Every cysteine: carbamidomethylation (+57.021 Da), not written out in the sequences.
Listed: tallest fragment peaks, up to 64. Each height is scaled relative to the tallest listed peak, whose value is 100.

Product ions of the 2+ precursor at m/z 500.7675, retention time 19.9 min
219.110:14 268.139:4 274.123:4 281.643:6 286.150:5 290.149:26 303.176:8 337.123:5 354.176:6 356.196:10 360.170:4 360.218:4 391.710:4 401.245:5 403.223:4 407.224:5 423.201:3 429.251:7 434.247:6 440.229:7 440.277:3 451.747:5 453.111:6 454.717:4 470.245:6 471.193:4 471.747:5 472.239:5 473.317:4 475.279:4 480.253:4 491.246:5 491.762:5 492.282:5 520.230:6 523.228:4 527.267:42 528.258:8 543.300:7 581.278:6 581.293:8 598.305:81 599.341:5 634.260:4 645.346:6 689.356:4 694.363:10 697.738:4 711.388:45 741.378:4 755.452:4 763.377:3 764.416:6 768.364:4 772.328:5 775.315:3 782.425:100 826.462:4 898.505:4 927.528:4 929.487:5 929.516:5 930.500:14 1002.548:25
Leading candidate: AFALASHQR (confidence 99%)
Modified residues: none
Elemental formula: C44H69N15O12
Calculated monoisotopic mass: 999.5250 Da
Explained intensity: 61%
Bond coverage: 7 of 8
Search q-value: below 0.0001
Protein: 3-ketoacyl-CoA thiolase (CCNA_00820, A0A0H3C6D4)
Organism: Caulobacter vibrioides
Explained peaks: 219.110 b(2), 286.150 y(2)-NH3, 290.149 b(3), 303.176 y(2), 356.196 y(6)^2, 391.710 y(7)^2, 423.201 y(3)-NH3, 440.229 y(3), 491.762 precursor-H2O^2, 527.267 y(4), 543.300 b(6)-H2O, 581.278 y(5)-NH3, 598.305 y(5), 694.363 y(6)-NH3, 711.388 y(6), 764.416 y(7)-H2O, 782.425 y(7), 929.487 y(8)

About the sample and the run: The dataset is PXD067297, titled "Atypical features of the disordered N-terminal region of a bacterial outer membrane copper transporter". Sample origin: Caulobacter vibrioides NA1000. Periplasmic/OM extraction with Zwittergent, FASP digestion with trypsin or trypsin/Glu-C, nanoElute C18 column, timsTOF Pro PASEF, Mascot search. Sample conditions: strain: NA1000; medium: PYE. Proteolysis was carried out with trypsin. Acquisition instrument: timsTOF Pro.